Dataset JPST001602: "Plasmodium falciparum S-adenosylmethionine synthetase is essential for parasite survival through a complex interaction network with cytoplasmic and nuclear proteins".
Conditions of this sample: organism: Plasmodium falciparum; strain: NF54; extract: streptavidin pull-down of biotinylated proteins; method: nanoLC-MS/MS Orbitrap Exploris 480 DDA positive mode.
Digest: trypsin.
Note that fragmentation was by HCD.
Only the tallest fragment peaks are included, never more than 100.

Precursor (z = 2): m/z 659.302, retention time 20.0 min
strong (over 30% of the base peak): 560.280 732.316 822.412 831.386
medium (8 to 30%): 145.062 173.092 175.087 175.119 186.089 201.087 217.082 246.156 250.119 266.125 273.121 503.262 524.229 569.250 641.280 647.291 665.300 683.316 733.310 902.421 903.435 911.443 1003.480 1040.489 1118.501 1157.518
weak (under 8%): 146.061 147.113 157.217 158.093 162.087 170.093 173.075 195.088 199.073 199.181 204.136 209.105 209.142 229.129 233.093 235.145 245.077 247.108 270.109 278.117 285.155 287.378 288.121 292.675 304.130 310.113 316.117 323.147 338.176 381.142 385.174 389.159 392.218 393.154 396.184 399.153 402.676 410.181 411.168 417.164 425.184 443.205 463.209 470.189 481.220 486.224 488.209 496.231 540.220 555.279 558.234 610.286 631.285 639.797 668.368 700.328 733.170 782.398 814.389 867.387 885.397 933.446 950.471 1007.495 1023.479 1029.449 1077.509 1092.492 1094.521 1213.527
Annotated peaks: 250.119 -> a2; 1040.489 -> y9; 911.443 -> y8; 278.117 -> b2; 555.279 -> y5; 392.218 -> y4; 668.368 -> y6; 782.398 -> y7; 1023.479 -> y9-NH3; 147.113 -> y1
Candidate sequences:
#1 NYEENLYGSTK, probability 90%
Monoisotopic mass: 1316.5885 Da
Share of listed intensity explained: 9%
Bond coverage: 7 of 10
Precursor neutral mass: 1316.589 Da